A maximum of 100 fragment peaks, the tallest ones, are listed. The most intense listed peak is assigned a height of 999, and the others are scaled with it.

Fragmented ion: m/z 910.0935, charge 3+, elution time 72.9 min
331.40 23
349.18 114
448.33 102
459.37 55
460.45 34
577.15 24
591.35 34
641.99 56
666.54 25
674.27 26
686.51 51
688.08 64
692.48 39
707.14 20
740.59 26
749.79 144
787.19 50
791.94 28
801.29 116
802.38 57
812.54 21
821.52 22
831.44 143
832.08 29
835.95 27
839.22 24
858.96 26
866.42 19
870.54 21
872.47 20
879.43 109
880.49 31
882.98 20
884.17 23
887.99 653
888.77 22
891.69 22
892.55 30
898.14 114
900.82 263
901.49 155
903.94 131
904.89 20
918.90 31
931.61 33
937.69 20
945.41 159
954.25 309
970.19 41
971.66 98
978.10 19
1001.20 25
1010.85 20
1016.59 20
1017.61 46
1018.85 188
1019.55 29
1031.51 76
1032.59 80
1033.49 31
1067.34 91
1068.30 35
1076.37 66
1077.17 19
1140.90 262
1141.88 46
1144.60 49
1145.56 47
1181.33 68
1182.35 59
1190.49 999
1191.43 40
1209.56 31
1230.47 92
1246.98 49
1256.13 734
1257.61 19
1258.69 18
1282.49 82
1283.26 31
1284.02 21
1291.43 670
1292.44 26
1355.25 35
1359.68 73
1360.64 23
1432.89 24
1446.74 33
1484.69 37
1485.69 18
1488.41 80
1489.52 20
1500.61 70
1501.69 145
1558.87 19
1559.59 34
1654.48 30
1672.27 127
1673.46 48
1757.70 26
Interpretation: HM(ox)QVGPAYAPITSEYLDFDEVMAK
Reliability: firm, 99%
Modifications: oxidation on M2; Molecular formula: C122H182N28O39S2; Calculated mass: 2727.2560 Da; Explained intensity: 57%; Backbone bonds with an ion: 13 of 23; Protein: Formate acetyltransferase (SAMN02745229_02783, A0A1M5ZWD1); Order not fixed by the main ion series: H1-I11
Labelled peaks: {"y3": 349.18, "y4": 448.33, "y5": 577.15, "b11 2+": 591.35, "b12 2+": 641.99, "y6-H2O": 674.27, "b14 2+": 749.79, "y7": 839.22, "b16 2+": 887.99, "b17 2+": 945.41, "y8": 954.25, "b18 2+": 1018.85, "y9": 1067.34, "b19 2+": 1076.37, "b20 2+": 1140.90, "b21 2+": 1190.49, "y10": 1230.47, "b22 2+": 1256.13, "b12": 1282.49, "b23 2+": 1291.43, "y11": 1359.68, "y11 M+1": 1360.64, "y12": 1446.74}

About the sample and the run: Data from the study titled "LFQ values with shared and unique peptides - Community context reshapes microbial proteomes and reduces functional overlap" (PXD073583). Synthetic consortia of gut-derived bacteria were grown as single cultures, pairwise cultures and four-member communities in YCFA medium with wheat straw fiber or fructose as the carbon source. Proteomes of cell pellets and supernatants were profiled to test how community partners, versus carbon source, shape each species' protein abundance and functional overlap. Experimental condition: medium: YCFA medium. Digestion was done with trypsin. Acquired with CID fragmentation. Low-resolution MS/MS; allow 0.5 m/z on fragment masses.